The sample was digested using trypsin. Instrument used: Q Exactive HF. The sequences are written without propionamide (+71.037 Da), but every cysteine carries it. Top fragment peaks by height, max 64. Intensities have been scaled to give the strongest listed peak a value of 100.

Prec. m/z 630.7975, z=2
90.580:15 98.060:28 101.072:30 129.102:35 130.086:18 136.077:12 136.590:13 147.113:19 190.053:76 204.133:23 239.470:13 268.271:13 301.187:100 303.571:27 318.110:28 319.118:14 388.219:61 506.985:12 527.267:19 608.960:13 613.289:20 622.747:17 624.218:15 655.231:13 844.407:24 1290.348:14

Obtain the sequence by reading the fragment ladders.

From precursor m/z 630.7975 and charge 2+, the neutral mass comes to 1259.580 Da.

y fragments, read from the C-terminus, starting with one water and one proton (19.018):
y1 147.113: +128.095 = K
y2 204.133: +57.020 = G
y3 301.187: +97.054 = P
y4 388.219: +87.032 = S
y 844.407: +456.188 = a gap, left open
MH+ exceeds the last y ion by 416.18, corresponding to a gap, left open

b series, reading in from the N-terminus, initial value a proton (1.007):
b1 190.053: +189.046 = M(+15.99) with the terminal +42.01
b2 318.110: +128.057 = Q

Given the precursor mass, the b ion at 318.110 and the y ion at 844.407 break bonds that are 99.08 apart: V

So far the sequence reads (ac)-M(ox)QV[456.188 Da]SPGK, with masses in place of the unread parts.

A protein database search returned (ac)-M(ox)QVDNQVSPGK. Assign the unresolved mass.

456.188: DNQV, 456.197 by calculation
Peptide mass: 1259.582 Da (calculated).

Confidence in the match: 0.99
Ion assignments: 147.113 y1 | 204.133 y2 | 301.187 y3 | 388.219 y4 | 844.407 y8 | 190.053 b1 | 318.110 b2 | 129.102 y1-18 | 130.086 y1-17 | 527.267 y10-18^2 | 101.072 imm(Q)